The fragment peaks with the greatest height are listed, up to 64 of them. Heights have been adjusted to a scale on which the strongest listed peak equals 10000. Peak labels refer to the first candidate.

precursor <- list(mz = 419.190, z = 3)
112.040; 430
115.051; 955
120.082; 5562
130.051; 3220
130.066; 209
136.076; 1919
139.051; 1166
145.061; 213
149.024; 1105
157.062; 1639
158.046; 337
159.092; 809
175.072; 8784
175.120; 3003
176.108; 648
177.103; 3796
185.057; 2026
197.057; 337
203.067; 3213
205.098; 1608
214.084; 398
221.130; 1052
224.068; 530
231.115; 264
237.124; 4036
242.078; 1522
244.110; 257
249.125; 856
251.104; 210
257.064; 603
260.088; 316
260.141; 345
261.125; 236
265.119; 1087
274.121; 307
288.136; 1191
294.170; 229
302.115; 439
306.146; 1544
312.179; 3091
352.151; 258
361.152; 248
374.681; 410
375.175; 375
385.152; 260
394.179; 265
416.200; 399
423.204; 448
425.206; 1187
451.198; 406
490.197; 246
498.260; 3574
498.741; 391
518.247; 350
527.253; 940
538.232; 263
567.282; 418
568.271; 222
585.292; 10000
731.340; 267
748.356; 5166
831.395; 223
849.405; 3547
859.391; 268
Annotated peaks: 175.120 y1, 312.179 y2, 498.260 y3, 585.292 y4, 748.356 y5, 374.681 y5^2, 849.405 y6, 425.206 y6^2, 498.741 y7^2, 527.253 y8^2, 203.067 b2, 260.088 b3, 294.170 y2-18, 567.282 y4-18, 568.271 y4-17, 831.395 y6-18, 416.200 y6-18^2, 518.247 y8-18^2, 185.057 b2-18, 242.078 b3-18, 490.197 b5-18, 175.072 a2, 145.061 int SG, 177.103 int GF-28, 205.098 int GF, 221.130 int FT-28, 231.115 int FT-18, 237.124 int TY-28, 249.125 int FT, 251.104 int YS, 265.119 int TY, 274.121 int SW, 288.136 int GFT-18, 306.146 int GFT, 352.151 int TYS, 538.232 int TYSW, 120.082 imm(F), 136.076 imm(Y), 159.092 imm(W)
Candidate: DSGFTYSWHR [near certain, 99%]
Modifications: none | Share of listed intensity explained: 83% | Protein match: SNF-related serine/threonine-protein kinase (SNRK, Q9NRH2) | Protein's organism: Homo sapiens

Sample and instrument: The sample was obtained from Homo sapiens. The digest was prepared with trypsin. The peptide ions were fragmented by HCD.